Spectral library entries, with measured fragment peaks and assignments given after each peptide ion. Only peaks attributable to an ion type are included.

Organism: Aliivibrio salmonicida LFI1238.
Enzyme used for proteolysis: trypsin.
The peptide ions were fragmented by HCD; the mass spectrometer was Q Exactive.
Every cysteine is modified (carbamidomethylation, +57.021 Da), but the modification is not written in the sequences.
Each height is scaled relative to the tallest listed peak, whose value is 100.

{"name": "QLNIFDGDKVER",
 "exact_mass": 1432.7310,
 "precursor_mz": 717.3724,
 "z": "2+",
 "mz_array": [101.071, 102.055, 120.081, 175.119, 200.139, 214.155, 224.139, 225.123, 228.134, 242.150, 304.161, 338.182, 339.166, 356.193, 403.230, 451.266, 531.325, 703.373, 708.369, 708.864, 818.401, 965.468, 1078.552, 1192.596],
 "intensity_array": [36, 23, 97, 81, 46, 76, 39, 35, 35, 57, 16, 31, 100, 36, 12, 18, 43, 61, 31, 38, 48, 79, 17, 33],
 "label": ["a1", "Imm-E", "Imm-F", "y1", "int. LN-CO", "a2", "b2-H2O", "b2-NH3", "int. LN", "b2", "y2", "b3-H2O", "b3-NH3", "b3", "y3", "b4-H2O", "y4", "y6", "p-H2O++", "p-NH3++", "y7", "y8", "y9", "y10"]}
Reliability: 99%

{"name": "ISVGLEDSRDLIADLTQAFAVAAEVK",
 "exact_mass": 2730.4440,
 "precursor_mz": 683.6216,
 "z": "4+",
 "mz_array": [191.118, 197.129, 201.087, 201.124, 215.139, 219.113, 229.118, 230.114, 246.182, 270.182, 272.124, 282.182, 300.156, 357.215, 371.193, 375.225, 446.262, 508.284, 517.299, 536.769, 593.304, 616.365, 649.853, 687.403, 742.883, 834.475, 905.506, 1033.572, 1072.529, 1185.611, 1298.701, 1484.762],
 "intensity_array": [27, 13, 15, 86, 16, 40, 25, 12, 39, 10, 14, 15, 16, 41, 29, 11, 28, 11, 71, 13, 14, 77, 9, 100, 67, 84, 57, 11, 25, 49, 13, 30],
 "label": ["int. AF-CO", "int. LT-H2O", "int. AE", "b2", "int. LT", "int. AF", "int. DL", "int. TQ", "y2", "int. VGL", "int. AAE", "b3-H2O", "int. GLE", "b4", "int. VAAE", "y3", "y4", "y10-H2O++", "y5", "b10++", "b11++", "y6", "b12++", "y7", "b14++", "y8", "y9", "y10", "b10", "b11", "b12", "b14"]}
Reliability: 99%

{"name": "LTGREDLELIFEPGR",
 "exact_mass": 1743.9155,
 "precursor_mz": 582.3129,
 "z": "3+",
 "mz_array": [158.092, 175.119, 187.144, 197.128, 199.180, 215.139, 227.175, 233.165, 243.134, 249.123, 261.159, 277.118, 312.167, 329.193, 440.224, 457.732, 458.235, 605.304, 672.330, 718.388, 785.416, 831.471, 886.461, 914.457, 999.547, 1027.541, 1140.622],
 "intensity_array": [5, 26, 5, 4, 13, 8, 6, 13, 5, 9, 5, 6, 22, 82, 10, 4, 21, 100, 17, 28, 10, 10, 9, 66, 11, 40, 6],
 "label": ["y1-NH3", "y1", "a2", "b2-H2O", "int. LI-CO", "b2", "int. LI", "int. IF-CO", "int. LE", "int. FE-CO", "int. IF", "int. FE", "y3-NH3", "y3", "y4-H2O", "b8++", "y4", "y5", "b6", "y6", "b7", "y7", "a8", "b8", "a9", "b9", "b10"]}
Reliability: 99%